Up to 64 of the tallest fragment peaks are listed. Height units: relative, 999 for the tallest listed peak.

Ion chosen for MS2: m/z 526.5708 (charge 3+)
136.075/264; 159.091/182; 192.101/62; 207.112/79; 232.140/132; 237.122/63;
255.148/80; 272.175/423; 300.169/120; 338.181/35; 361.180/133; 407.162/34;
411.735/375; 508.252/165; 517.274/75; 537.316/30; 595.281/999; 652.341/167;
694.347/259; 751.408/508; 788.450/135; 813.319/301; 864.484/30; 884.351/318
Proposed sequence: SLHMDNDAVSFEGR (very strong, 99%)
Molecular formula: C65H100N20O24S
Calculated monoisotopic mass: 1576.6940 Da
Explained intensity: 48%
Neutral mass: 1576.691 Da
Stretches of unproven order: S1-H3, M4-D7, G13-R14
Fragment annotation: 232.14 = y2, 338.18 = b3, 361.18 = y3, 407.16 = b7++, 508.25 = y4, 595.28 = y5, 694.35 = y6, 813.32 = b7, 884.35 = b8

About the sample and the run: Derived from Pseudomonas putida KT2440. Conditions of this sample: strain: PaW85 (KT2440 isogenic); material: whole cells; genotype: rluA deletion; medium: M9 glucose + casamino acids; time: mid-log phase. Protein cleavage by trypsin. The peptides were measured on LTQ Orbitrap XL.